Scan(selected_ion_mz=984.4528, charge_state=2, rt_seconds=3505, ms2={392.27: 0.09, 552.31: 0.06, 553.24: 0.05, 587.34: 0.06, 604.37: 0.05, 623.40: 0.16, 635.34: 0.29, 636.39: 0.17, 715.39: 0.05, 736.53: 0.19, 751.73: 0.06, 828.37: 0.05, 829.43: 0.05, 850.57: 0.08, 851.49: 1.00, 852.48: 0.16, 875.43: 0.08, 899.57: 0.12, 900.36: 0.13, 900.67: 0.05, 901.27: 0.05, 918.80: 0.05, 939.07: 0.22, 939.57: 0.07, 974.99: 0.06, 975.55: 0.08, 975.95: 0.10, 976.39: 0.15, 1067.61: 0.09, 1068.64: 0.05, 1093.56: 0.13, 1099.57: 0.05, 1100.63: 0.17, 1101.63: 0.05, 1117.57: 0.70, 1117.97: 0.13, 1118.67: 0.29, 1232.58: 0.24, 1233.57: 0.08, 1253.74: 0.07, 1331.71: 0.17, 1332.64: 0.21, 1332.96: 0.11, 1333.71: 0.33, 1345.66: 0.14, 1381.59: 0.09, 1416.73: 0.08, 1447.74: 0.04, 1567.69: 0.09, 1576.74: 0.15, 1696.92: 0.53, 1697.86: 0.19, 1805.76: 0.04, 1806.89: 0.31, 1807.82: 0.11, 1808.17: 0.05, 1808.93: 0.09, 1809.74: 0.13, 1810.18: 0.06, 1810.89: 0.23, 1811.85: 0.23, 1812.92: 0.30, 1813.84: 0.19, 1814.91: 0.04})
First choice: [+304.2071]-SC[+57.0215]ALDQNC[+57.0215]QWEPR, probability 0.99
Bond coverage: 10 of 12
Order not shown by the fragments: Q6-N7, P12-R13
Assigned peaks: 392.27 is b1; 552.31 is b2; 587.34 is y4; 623.40 is b3; 715.39 is y5; 736.53 is b4; 851.49 is b5; 852.48 is b5 M+1; 875.43 is y6; 975.55 is precursor-H2O++; 1093.56 is b7; 1099.57 is y8-H2O; 1117.57 is y8; 1232.58 is y9; 1233.57 is y9 M+1; 1253.74 is b8; 1345.66 is y10; 1381.59 is b9; 1416.73 is y11; 1567.69 is b10; 1576.74 is y12; 1696.92 is b11; 1697.86 is b11 M+1

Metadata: Species of origin: Macaca mulatta. The protease used was trypsin. The instrument in this experiment was Orbitrap Fusion. The fragment scans are low resolution (about ±0.5 m/z).